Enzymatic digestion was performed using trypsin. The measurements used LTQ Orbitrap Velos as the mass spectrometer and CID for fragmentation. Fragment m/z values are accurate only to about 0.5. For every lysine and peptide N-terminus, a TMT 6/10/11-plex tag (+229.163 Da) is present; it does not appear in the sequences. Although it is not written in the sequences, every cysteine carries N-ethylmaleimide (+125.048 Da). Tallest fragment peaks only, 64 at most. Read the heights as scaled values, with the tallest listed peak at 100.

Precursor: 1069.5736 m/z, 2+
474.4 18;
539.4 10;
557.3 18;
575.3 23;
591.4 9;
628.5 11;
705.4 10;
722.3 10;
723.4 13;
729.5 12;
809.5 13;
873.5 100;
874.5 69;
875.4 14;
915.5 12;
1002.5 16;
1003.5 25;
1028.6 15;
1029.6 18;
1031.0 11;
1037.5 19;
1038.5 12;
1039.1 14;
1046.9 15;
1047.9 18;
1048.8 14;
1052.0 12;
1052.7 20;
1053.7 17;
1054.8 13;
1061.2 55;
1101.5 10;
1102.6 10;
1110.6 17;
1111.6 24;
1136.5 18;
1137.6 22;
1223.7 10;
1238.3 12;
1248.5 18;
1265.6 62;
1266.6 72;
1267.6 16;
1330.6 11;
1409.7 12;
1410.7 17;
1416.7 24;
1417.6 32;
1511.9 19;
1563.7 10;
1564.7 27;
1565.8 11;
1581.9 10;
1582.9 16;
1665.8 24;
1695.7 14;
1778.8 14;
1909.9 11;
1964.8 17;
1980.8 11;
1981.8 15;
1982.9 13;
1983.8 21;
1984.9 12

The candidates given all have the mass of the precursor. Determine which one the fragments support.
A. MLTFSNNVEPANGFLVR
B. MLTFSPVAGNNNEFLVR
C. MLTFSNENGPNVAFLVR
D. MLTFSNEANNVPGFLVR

A
Matched b and y ions stand at 14 for A, 6 for B, 9 for C and 8 for D.

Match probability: 99%
Interpreted peaks: 591.4 = y5, 705.4 = y6, 873.5 = y8, 1002.5 = y9, 1101.5 = y10, 1563.7 = y14, 474.4 = b2, 575.3 = b3, 722.3 = b4, 809.5 = b5, 1037.5 = b7, 1136.5 = b8, 1265.6 = b9, 557.3 = b3-H2O, 1248.5 = b9-NH3, 1416.7 = y13 or b11-NH3, 874.5 = y8 isotope, 1038.5 = b7 isotope